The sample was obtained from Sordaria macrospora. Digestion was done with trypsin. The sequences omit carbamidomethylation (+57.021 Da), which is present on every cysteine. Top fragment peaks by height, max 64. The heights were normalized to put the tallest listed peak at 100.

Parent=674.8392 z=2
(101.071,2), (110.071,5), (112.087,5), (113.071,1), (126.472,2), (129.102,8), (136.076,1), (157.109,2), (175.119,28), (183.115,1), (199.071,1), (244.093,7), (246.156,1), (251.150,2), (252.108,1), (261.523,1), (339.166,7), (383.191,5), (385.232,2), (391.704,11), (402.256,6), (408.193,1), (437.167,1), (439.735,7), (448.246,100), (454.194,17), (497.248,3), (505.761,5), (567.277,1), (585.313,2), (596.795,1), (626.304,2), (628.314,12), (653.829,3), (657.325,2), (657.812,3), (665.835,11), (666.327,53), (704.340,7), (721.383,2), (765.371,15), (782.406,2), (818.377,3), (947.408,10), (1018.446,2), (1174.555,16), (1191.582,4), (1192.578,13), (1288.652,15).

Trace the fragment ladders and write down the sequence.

With m/z 674.8392 and charge 2+, the precursor has a neutral mass of 1347.664 Da.

y ions read from the C-terminal end; the starting point is water plus a proton (19.018):
y1 175.119: +156.101 = R
y3 402.256: +227.137 = a gap consistent with A + R, or L/I + N, or Q + V
y 782.406: +380.150 = a gap, left open
Mass difference, last y ion to MH+: 566.27 = a gap, left open

b series, reading in from the N-terminus, initial value a proton (1.007):
b 339.166: +338.159 = a gap, left open
b 454.194: +115.028 = D
b 567.277: +113.083 = L/I
b 704.340: +137.063 = H
b 818.377: +114.037 = N
b 947.408: +129.031 = E
b 1018.446: +71.038 = A
b 1174.555: +156.109 = R
Step from the final b ion to the whole peptide (MH+ - H2O): 156.11 = R

That gives [338.159 Da]DLHNEARR; these steps do not settle the rest. Leu and Ile weigh the same, so both are written L.

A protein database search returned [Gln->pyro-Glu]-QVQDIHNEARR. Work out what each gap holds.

338.159 = [Gln->pyro-Glu]-QVQ (calculated 338.159)
The peptide's calculated mass is 1347.664 Da.

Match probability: 99%
Fragment ions: 175.12: y1, 402.26: y3, 782.41: y6, 391.70: y6++, 448.25: y7++, 505.76: y8++, 339.17: b3, 454.19: b4, 567.28: b5, 704.34: b6, 818.38: b7, 947.41: b8, 1018.45: b9, 1174.56: b10, 157.11: y1-H2O, 385.23: y3-NH3, 628.31: y5-NH3, 765.37: y6-NH3, 383.19: y6-NH3++, 439.74: y7-NH3++, 497.25: y8-NH3++, 437.17: b4-NH3, 183.12: a2, 665.84: precursor-H2O++, 666.33: precursor-NH3++, 244.09: internal-QD, 251.15: internal-IH, 252.11: internal-HN, 101.07: imm Q, 110.07: imm H, 112.09: imm R-NH3